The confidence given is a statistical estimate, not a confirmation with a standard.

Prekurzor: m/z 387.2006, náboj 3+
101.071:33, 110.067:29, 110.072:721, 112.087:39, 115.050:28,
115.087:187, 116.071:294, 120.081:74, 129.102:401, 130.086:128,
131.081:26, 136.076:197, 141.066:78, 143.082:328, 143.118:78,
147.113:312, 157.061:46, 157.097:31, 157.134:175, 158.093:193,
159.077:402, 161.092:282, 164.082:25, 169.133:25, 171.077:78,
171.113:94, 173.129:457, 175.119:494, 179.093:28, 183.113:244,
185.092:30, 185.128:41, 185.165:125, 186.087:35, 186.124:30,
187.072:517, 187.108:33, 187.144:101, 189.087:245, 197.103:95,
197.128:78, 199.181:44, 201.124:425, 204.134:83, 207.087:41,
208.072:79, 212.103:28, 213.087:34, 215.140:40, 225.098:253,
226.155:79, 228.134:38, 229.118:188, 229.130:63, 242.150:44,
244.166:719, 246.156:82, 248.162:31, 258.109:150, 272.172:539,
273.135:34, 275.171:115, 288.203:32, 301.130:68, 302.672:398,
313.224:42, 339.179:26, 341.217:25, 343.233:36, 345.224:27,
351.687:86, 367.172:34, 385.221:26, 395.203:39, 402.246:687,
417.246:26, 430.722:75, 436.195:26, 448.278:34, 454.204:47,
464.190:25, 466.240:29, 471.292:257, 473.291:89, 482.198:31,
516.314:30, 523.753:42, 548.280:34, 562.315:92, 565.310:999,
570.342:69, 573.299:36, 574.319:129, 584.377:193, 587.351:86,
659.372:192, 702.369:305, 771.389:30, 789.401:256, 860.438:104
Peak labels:
175.119: y1 +R
246.156: y2 +A
345.224: y3 +V
402.246: y4 +G
565.310: y5 +Y
702.369: y6 +H
351.687: y6^2
789.401: y7 +S
395.203: y7^2
860.438: y8 +A
430.722: y8^2
466.240: y9^2 +A
523.753: y10^2 +D
229.118: b2 +ID
158.093: y1-17
229.130: y2-17
385.221: y4-17
548.280: y5-17
771.389: y7-18
201.124: a2
228.134: internal GVA
258.109: internal DAA
367.172: internal AASH
110.072: Imm-H
112.087: Imm-R-17
136.076: Imm-Y
Likeliest peptide: IDAASHYGVAR
Est. probability: 0.99
Modified residues: none
Theoretical neutral mass: 1158.5782 Da
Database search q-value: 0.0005
Measured neutral mass: 1158.580 Da
Order taken from the database: none

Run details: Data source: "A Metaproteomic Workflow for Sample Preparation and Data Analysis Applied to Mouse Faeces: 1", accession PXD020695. Protein digestion was performed with trypsin. Peptides were fragmented with HCD and the spectra were recorded on Q Exactive HF.